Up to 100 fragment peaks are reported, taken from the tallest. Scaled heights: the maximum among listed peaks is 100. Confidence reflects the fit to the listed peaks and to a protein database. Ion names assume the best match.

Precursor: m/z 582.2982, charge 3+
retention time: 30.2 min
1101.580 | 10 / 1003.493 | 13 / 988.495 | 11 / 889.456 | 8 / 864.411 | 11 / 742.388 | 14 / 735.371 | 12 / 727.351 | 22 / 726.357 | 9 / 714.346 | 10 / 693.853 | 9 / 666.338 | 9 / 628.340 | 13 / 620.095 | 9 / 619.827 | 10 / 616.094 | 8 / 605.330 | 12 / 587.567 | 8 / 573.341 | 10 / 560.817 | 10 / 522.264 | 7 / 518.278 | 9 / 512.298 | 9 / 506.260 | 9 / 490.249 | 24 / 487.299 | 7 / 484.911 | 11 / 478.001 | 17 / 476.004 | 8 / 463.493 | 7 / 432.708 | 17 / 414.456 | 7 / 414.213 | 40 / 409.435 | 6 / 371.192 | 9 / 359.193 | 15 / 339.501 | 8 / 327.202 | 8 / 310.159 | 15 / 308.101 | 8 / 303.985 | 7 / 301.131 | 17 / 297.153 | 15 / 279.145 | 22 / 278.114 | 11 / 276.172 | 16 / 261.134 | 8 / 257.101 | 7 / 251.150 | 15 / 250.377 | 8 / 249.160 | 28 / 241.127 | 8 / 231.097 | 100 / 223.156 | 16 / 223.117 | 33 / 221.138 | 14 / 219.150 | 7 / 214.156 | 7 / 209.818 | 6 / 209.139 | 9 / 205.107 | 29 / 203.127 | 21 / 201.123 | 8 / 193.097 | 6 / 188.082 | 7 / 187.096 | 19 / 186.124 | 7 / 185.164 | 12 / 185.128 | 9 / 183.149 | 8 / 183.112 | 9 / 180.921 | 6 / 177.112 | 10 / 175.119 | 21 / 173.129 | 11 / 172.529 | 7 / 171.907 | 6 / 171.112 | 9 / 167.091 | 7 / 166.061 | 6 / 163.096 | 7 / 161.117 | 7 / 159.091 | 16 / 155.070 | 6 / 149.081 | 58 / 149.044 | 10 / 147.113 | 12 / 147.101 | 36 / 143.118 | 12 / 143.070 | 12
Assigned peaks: {"y2": 231.097, "y3": 359.193, "y4": 506.260, "y5": 605.330, "y11 2+": 666.338, "y12 3+": 490.249, "b3": 414.213, "b6": 742.388, "b7": 889.456, "b8": 1003.493, "b11 2+": 693.853, "y12-NH3 2+": 726.357, "a2": 249.160, "int. HVFK": 512.298}
Top candidate: LYHLSQFNHVFKPD
Confidence: 0.99
Monoisotopic mass: 1743.8733 Da
Error: -0.3 ppm
Intensity explained: 25%
Bond coverage: 9 of 13
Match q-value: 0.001
Residues whose order the peaks leave open: L1-Y2, L4-Q6, P13-D14

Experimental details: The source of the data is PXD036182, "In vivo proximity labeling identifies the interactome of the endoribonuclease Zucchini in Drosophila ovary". The sample is from Drosophila melanogaster. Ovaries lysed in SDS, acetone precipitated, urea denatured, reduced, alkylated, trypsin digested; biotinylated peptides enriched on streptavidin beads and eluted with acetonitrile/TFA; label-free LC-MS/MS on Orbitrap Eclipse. The proteins underwent trypsin digestion. Instrument: Orbitrap Eclipse (fragmentation by HCD).